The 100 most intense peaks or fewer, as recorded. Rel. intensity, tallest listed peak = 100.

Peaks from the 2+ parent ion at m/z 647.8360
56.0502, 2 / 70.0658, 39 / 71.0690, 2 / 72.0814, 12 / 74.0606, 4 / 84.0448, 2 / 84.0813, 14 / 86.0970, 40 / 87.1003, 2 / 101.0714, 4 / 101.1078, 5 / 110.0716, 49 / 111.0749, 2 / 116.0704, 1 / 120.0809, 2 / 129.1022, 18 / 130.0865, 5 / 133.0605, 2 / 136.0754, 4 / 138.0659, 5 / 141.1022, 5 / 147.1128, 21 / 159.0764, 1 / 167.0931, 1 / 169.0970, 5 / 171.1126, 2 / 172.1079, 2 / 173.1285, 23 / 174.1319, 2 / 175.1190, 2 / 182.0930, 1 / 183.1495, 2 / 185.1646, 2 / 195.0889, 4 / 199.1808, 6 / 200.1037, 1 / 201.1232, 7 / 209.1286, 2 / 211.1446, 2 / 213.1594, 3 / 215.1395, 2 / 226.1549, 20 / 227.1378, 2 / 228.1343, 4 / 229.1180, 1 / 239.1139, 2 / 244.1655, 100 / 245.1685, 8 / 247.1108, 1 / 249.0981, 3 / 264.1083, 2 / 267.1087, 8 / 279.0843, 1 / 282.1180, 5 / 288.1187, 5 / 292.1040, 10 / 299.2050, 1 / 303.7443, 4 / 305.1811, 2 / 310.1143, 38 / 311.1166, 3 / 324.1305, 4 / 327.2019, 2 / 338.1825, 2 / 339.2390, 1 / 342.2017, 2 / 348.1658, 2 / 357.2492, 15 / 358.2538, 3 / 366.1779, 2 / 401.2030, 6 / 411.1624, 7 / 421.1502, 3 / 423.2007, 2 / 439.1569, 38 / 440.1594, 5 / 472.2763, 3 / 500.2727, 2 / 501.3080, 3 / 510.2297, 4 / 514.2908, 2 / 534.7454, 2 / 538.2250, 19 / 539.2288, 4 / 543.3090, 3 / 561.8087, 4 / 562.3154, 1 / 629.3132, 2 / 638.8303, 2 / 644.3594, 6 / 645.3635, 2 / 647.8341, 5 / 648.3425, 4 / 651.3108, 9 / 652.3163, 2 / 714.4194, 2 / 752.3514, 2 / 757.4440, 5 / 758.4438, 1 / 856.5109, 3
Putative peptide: DGHEVLTADLPK 99%
Elemental formula: C56H91N15O20; Theoretical neutral mass: 1293.6565 Da; Precursor mass error: +0.7 ppm; Explained intensity: 85%; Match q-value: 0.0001; Observed mass: 1293.657 Da; Residues the ladder does not order: D1-G2
Peak labels: {"70.0658": "immonium P", "71.0690": "immonium P M+1", "72.0814": "immonium V", "74.0606": "immonium T", "84.0448": "immonium E-H2O", "84.0813": "immonium K-NH3", "86.0970": "immonium L/I", "87.1003": "immonium L/I M+1", "101.1078": "immonium K", "110.0716": "immonium H", "111.0749": "immonium H M+1", "129.1022": "y1-H2O", "130.0865": "y1-NH3", "147.1128": "y1", "167.0931": "int GH-CO", "183.1495": "int LP-CO", "185.1646": "int VL-CO", "195.0889": "int GH", "201.1232": "int EV-CO", "211.1446": "int LP", "213.1594": "int VL", "215.1395": "int LT", "226.1549": "y2-H2O", "227.1378": "y2-NH3", "229.1180": "int EV", "239.1139": "int HE-CO", "244.1655": "y2", "245.1685": "y2 M+1", "249.0981": "int HE-H2O", "267.1087": "int HE", "282.1180": "a3", "288.1187": "int TAD", "292.1040": "b3-H2O", "310.1143": "b3", "311.1166": "b3 M+1", "324.1305": "int GHE", "339.2390": "y3-H2O", "342.2017": "int EVL", "348.1658": "int HEV-H2O", "357.2492": "y3", "358.2538": "y3 M+1", "366.1779": "int HEV", "401.2030": "int LTAD", "411.1624": "a4", "421.1502": "b4-H2O", "423.2007": "int GHEV", "439.1569": "b4", "440.1594": "b4 M+1", "472.2763": "y4", "510.2297": "a5", "538.2250": "b5", "539.2288": "b5 M+1", "543.3090": "y5", "561.8087": "y10++", "562.3154": "y10++ M+1", "638.8303": "precursor-H2O++", "644.3594": "y6", "645.3635": "y6 M+1", "647.8341": "precursor++", "651.3108": "b6", "652.3163": "b6 M+1", "752.3514": "b7", "757.4440": "y7", "758.4438": "y7 M+1", "856.5109": "y8"}

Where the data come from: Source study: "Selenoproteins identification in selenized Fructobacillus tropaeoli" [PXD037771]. Organism of origin: Fructobacillus tropaeoli. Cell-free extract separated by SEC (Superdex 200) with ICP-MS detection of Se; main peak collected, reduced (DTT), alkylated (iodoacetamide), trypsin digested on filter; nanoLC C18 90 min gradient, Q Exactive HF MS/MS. Sample conditions: strain: CRL 2034; material: cell-free extract; medium: MRSf; time: 24 h growth; extract: size-exclusion chromatography selenium peak fraction, trypsin digest. Proteolysis: trypsin. Fragmentation: HCD; instrument: Q Exactive HF.